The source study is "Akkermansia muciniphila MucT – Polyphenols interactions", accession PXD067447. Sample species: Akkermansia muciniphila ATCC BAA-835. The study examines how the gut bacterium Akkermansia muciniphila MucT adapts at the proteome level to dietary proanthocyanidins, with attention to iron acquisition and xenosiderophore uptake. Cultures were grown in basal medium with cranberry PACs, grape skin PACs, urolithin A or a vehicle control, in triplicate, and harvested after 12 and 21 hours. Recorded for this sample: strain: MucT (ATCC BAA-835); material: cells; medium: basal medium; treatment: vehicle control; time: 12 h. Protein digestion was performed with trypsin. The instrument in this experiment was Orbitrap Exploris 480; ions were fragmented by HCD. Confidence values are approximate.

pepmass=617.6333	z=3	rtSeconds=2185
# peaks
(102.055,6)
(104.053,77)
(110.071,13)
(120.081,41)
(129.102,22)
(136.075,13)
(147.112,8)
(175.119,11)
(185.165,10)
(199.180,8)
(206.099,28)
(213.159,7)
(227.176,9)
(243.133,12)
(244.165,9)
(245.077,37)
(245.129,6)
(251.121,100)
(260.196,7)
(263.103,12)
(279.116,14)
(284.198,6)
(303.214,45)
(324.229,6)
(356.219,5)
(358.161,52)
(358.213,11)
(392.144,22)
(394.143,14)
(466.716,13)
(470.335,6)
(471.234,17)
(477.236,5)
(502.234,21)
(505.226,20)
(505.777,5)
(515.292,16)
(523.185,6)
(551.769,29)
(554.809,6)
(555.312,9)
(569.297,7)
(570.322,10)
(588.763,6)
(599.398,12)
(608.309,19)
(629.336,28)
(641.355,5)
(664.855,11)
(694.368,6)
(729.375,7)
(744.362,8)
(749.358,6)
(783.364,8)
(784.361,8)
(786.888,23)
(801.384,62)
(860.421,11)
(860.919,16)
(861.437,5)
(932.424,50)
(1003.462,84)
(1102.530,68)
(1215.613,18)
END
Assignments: 175.119 y1 | 303.214 y2 | 515.292 y4 | 629.336 y5 | 744.362 y6 | 801.384 y7 | 932.424 y8 | 466.716 y8(2+) | 1003.462 y9 | 502.234 y9(2+) | 1102.530 y10 | 551.769 y10(2+) | 1215.613 y11 | 608.309 y11(2+) | 664.855 y12(2+) | 729.375 y13(2+) | 786.888 y14(2+) | 860.421 y15(2+) | 279.116 b2 | 394.143 b3 | 523.185 b4 | 749.358 b6 | 784.361 y7-NH3 | 251.121 a2 | 185.165 int(IV-CO) | 199.180 int(LI-CO) | 213.159 int(IV) | 227.176 int(LI) | 243.133 int(EL) | 245.077 int(DE) | 263.103 int(FD) | 284.198 int(IVA) | 356.219 int(ELI) | 358.161 int(DEL) | 392.144 int(FDE) | 505.226 int(FDEL) | 102.055 Imm-E | 104.053 Imm-M | 120.081 Imm-F | 860.919 y15(2+) M+1
Interpretation: MFDELIVAMGDNPDKR (prob. 0.99)
Modifications: none; Calculated monoisotopic mass: 1849.8703 Da; Mass error: +4.2 ppm; Matched intensity: 81%; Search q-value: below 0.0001; Residues whose order the peaks leave open: P13-D14